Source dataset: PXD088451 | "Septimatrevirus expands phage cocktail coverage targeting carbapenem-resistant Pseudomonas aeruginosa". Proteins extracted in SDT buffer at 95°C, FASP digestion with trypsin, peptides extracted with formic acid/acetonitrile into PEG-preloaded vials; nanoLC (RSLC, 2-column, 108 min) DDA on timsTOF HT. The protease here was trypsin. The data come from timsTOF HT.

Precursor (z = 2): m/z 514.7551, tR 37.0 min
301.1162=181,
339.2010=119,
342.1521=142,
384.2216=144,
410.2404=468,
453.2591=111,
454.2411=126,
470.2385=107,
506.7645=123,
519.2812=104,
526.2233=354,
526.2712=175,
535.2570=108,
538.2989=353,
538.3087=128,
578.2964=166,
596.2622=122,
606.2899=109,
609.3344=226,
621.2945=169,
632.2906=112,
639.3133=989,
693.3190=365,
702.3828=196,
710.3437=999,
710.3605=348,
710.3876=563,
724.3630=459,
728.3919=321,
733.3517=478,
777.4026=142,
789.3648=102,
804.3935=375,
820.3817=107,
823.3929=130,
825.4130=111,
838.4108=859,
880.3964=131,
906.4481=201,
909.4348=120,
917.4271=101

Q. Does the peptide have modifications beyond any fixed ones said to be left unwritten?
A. No, none.

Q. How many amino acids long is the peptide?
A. It has 10 residues.

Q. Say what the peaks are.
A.
728.3919 → y7
301.1162 → b3 +NAD
526.2233 → b5 +PQ
639.3133 → b6 +L
710.3437 → b7 +A
838.4108 → b8 +Q
909.4348 → b9 +A
710.3876 → y7-H2O
825.4130 → y8-H2O
621.2945 → b6-H2O
693.3190 → b7-NH3
820.3817 → b8-H2O
339.2010 → PQL internal
384.2216 → LAQA internal
410.2404 → PQLA internal
538.2989 → PQLAQ internal
609.3344 → PQLAQA internal

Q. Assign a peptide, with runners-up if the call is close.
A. NADPQLAQAT
Posterior probability: 0.99
Alternatives: n/a

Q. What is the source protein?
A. Uncharacterized protein (A0A6M4B9K2, Pseudomonas phage), residues 122 to 131.

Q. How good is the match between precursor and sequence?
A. The m/z calculates to 514.7540, so the error is +2.1 ppm.